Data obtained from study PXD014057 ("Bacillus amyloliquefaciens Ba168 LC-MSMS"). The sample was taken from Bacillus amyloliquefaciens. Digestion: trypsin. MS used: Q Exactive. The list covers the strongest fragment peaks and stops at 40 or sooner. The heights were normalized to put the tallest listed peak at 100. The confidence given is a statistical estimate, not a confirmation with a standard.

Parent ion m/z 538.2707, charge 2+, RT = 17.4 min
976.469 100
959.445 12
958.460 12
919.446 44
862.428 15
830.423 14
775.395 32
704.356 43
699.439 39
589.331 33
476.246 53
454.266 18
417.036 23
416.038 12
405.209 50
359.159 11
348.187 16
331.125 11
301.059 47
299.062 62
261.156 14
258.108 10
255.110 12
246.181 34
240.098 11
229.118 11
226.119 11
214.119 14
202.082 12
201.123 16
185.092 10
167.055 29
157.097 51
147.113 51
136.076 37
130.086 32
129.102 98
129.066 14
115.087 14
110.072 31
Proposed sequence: VGGSADLAGSNK
Match confidence: 99%
Mods: none; Chemical formula: C43H74N14O18; Precursor mass error: -3.4 ppm; Matched intensity: 63%; Cleavages seen: 11 of 11; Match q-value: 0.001; Precursor neutral mass: 1074.527 Da; Termini: one end was not made by the enzyme; Residues the ladder does not order: none
Peaks accounted for: int AG (129.066), a_2 (129.102), y_1-NH3 (130.086), y_1 (147.113), b_2 (157.097), int DL-CO (201.123), int SN (202.082), b_3 (214.119), int DL (229.118), y_2 (261.156), int GSAD (331.125), y_3 (348.187), y_4 (405.209), y_5 (476.246), y_6 (589.331), y_7 (704.356), y_8 (775.395), y_9 (862.428), y_10 (919.446), y_11-H2O (958.460), y_11-NH3 (959.445), y_11 (976.469)